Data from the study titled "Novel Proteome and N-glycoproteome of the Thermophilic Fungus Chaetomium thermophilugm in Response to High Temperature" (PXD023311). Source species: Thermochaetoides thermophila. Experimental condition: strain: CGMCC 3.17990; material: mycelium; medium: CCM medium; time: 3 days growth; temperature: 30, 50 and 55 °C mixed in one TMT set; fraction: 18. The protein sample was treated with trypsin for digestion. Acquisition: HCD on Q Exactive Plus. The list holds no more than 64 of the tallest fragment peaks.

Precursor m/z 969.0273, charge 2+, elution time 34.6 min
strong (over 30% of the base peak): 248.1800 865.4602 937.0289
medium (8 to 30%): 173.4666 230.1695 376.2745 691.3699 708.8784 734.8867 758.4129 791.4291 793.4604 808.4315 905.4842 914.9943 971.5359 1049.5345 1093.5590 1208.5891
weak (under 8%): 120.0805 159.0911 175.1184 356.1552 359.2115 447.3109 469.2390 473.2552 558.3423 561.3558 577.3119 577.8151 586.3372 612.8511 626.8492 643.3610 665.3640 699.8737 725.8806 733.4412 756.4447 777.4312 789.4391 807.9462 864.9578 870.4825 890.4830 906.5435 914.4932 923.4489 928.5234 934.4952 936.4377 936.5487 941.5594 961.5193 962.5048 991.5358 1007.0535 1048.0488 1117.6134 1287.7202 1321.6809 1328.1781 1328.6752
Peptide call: [+229.1629]-ENIGIGGVM[+15.9949]SLLWFR
Probability: 0.90
Could also be: none
PTMs: a TMT 6/10/11-plex tag on the N-terminus and oxidation on M9; Chemical formula: C86[13C]4H142N21[15N]O23S; Calculated mass: 1936.0443 Da; Precursor error: -2.2 ppm; Protein: ATP citrate synthase (CTHT_0015950, G0S246); Location: 410-424; Measured neutral mass: 1936.040 Da; Residues the ladder does not order: V8-F14
Fragment matches: y1 (175.1184) | b1 (359.2115) | b2 (473.2552) | b3 (586.3372) | b4 (643.3610) | b5 (756.4447) | b7 (870.4825) | y10-CH4SO (1117.6134) | y12-CH4SO (1287.7202) | a3 (558.3423) | precursor-CH4SO^2 (937.0289) | immonium F (120.0805) | immonium W (159.0911) | whole tag (230.1695)